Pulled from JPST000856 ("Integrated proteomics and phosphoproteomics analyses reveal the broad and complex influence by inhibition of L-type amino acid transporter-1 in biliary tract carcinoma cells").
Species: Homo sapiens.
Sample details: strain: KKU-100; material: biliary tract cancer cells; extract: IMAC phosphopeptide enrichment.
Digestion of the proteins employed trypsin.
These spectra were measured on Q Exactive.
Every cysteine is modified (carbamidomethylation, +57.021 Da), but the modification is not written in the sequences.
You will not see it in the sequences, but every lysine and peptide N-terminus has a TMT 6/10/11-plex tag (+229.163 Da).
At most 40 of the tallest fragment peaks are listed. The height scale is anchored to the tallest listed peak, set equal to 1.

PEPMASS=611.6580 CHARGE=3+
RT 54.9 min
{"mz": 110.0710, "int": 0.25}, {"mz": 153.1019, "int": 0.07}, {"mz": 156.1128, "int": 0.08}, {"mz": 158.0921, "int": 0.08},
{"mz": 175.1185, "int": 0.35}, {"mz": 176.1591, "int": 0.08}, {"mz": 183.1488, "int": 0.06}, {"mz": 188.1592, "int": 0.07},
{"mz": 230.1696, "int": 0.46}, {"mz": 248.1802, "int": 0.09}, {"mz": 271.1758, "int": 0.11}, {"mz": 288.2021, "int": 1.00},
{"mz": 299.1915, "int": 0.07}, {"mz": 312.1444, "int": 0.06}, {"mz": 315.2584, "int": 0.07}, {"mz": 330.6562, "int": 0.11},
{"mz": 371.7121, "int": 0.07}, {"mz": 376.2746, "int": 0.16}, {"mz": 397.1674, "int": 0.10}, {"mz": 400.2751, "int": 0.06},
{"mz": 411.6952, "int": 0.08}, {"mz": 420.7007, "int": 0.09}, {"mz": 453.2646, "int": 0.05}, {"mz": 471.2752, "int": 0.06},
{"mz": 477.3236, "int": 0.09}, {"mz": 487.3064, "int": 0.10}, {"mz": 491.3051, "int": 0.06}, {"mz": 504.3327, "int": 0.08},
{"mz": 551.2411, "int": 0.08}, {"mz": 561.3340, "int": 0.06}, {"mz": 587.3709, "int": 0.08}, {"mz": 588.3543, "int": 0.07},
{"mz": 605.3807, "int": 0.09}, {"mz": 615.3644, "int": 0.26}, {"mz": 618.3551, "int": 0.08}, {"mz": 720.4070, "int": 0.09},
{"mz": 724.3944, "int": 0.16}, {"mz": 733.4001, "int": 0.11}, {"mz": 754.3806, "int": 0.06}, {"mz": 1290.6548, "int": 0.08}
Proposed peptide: LGSQPIRAS[Phospho]NPDLR
Assignment confidence: 99%
Close rivals: n/a
PTMs: phosphorylation on S9 | Molecular formula: C72[13C]4H131N23[15N]O26P | Backbone bonds with an ion: 6 of 13 | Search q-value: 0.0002 | Protein's organism: Homo sapiens | Measured neutral mass: 1831.952 Da | Residues whose order the peaks leave open: L1-G2, P5-R7, A8-D12
Annotated peaks: y1 (175.12) | y2 (288.20) | b2 (400.28) | b3 (487.31) | b4 (615.36) | b7^2+ (491.31) | y1-17 (158.09) | y2-17 (271.18) | y7-98 (754.38) | b9-98^2+ (561.33) | b10-98^2+ (618.36) | b12-98^2+ (724.39) | a1 (315.26) | a4 (587.37) | whole tag (230.17)